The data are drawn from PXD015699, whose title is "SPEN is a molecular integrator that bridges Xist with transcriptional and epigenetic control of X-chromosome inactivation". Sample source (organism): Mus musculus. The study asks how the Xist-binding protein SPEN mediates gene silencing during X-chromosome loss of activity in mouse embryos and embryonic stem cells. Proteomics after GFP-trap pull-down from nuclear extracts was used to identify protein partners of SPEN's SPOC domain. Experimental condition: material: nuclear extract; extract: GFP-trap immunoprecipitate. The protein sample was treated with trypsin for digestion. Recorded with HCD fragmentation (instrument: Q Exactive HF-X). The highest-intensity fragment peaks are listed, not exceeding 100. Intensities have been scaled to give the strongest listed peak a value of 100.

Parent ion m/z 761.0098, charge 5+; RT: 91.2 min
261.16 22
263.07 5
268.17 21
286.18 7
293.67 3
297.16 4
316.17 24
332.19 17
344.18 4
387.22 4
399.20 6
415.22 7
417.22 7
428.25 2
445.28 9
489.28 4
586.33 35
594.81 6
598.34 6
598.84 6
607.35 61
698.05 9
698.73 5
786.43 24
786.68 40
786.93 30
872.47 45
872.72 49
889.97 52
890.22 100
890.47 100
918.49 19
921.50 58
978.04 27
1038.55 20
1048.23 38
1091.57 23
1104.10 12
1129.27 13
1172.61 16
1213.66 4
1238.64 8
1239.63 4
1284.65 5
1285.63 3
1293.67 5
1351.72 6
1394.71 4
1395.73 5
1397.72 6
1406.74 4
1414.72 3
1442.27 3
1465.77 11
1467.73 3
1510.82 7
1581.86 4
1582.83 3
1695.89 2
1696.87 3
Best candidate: MLATLEPEQRAEIINHLADLLTDQREEILLANK [90%]
Elemental formula: C165H278N46O54S
Backbone bonds with an ion: 10 of 32
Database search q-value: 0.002
Protein match: Delta-1-pyrroline-5-carboxylate synthase (Aldh18a1, Q9Z110)
Location: 376-408
Observed mass: 3800.013 Da
Order taken from the database: M1-A3, L5-E6, P7-N15, A18-D23, Q24-L29, N32-K33
Marked peaks:
607.35  y10^2
921.50  y16^2
1048.23  y27^3
978.04  y17^2
316.17  b3
261.16  y2
268.17  internal LAT-H2O
332.19  y3
445.28  y4
698.05  y18^3
286.18  internal LAT
417.22  b4
415.22  internal ATLE
598.84  y10-NH3^2
598.34  y10-H2O^2
399.20  b4-H2O
344.18  internal TLE
428.25  y4-NH3